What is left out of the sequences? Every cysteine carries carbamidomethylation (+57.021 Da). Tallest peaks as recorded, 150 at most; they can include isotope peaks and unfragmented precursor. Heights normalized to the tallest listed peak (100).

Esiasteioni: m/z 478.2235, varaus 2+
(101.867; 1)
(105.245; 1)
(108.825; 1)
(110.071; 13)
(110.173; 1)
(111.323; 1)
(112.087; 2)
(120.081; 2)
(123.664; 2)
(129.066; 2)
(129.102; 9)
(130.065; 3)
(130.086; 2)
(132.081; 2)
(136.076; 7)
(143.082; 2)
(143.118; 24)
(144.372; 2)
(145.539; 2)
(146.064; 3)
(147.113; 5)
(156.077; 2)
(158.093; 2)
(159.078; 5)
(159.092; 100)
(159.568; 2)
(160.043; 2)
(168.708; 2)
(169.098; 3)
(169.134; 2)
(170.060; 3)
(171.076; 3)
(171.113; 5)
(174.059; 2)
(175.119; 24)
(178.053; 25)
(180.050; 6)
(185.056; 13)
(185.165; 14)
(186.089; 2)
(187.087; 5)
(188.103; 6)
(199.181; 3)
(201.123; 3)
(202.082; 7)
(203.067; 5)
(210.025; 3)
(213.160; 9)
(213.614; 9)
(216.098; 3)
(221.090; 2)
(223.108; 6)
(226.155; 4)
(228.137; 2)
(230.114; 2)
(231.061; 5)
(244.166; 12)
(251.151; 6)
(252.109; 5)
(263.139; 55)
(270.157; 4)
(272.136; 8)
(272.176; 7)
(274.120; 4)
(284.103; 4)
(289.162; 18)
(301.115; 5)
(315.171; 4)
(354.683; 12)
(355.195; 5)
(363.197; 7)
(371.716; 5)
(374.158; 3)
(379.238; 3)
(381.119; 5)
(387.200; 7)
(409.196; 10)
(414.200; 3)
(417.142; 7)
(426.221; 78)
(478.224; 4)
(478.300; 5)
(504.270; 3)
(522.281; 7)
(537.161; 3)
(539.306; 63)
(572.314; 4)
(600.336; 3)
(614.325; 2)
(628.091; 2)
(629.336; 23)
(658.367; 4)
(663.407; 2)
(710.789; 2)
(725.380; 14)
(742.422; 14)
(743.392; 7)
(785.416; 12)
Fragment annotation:
| m/z | ion |
|---|---|
| 175.12 | y1 +R |
| 289.16 | y2 +N |
| 426.22 | y3 +H |
| 539.31 | y4 +L |
| 270.16 | y4++ |
| 725.38 | y5 +W |
| 363.20 | y5++ |
| 231.06 | b2 +DD |
| 417.14 | b3 +W |
| 158.09 | y1-NH3 |
| 272.14 | y2-NH3 |
| 409.20 | y3-NH3 |
| 522.28 | y4-NH3 |
| 354.68 | y5-NH3++ |
| 203.07 | a2 |
| 478.22 | p++ |
| 251.15 | internal LH |
| 252.11 | internal HN |
| 110.07 | immonium H |
| 112.09 | immonium R-NH3 |
| 159.09 | immonium W |
Assignment: DDWLHNR
Confidence: 0.99
Other contenders: n/a
Modified residues: none; Precursor mass error: +1.7 ppm; Intensity explained: 48%; Bond coverage: 5 of 6; From protein: CCAAT/enhancer-binding protein zeta (Cebpz, P53569); Protein positions: 1019-1025; Organism: Mus musculus

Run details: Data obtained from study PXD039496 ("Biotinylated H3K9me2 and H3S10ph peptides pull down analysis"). In terms of species, the sample is from Mus musculus. Mouse spermatogonial stem cells were differentiated in vitro for 48 h by co-culture with testicular somatic cells, and lysates were used for pull-down with biotinylated histone H3 peptides. Unmodified H3, H3K9me2 and H3S10ph peptide baits (three replicates each) were compared to identify modification-specific binding proteins. The sample: strain: EGFP-SSC cell line; material: spermatogonial stem cell lysate; treatment: H3K9me2 peptide bait; time: 48 h differentiation co-culture; extract: biotin-streptavidin peptide pull-down, on-bead digest. The proteins were cleaved with trypsin. Acquisition instrument: Orbitrap Fusion Lumos. Fragment peaks have been charge-reduced to 1+ wherever their charge could be determined.